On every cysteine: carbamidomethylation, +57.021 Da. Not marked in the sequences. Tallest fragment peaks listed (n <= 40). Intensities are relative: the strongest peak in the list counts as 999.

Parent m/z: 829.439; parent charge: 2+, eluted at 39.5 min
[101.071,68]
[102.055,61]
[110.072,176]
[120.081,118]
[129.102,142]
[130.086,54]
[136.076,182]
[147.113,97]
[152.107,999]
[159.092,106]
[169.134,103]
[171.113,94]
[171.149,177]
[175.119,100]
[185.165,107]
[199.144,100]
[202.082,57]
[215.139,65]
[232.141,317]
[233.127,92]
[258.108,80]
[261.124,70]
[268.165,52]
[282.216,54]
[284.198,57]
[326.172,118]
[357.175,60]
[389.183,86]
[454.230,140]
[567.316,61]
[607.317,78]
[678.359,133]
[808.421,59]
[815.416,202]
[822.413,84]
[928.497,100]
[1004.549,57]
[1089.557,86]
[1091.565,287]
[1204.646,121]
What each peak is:
175.119  y1
232.141  y2
607.317  y5
678.359  y6
815.416  y7
928.497  y8
1091.565  y9
1204.646  y10
258.108  b3
454.230  b4
567.316  b5
101.071  a2
326.172  internal EK[Crotonyl]
102.055  imm(E)
110.072  imm(H)
120.081  imm(F)
136.076  imm(Y)
Match: GAEK[Crotonyl]IYLHAFLDGR (prob. 0.99)
Formula: C77H116N20O21
Share of listed intensity explained: 45%
Organism: Escherichia coli
Neutral mass: 1656.863 Da
Order not shown by the fragments: G1-E3, F10-D12

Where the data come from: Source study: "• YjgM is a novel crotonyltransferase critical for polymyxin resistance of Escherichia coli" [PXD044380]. Derived from Escherichia coli. Conditions of this sample: material: whole-cell protein; genotype: wild type; extract: crotonyl-lysine peptide enrichment. Proteins were digested with trypsin. Instrument used: Q Exactive. Fragmentation used: HCD.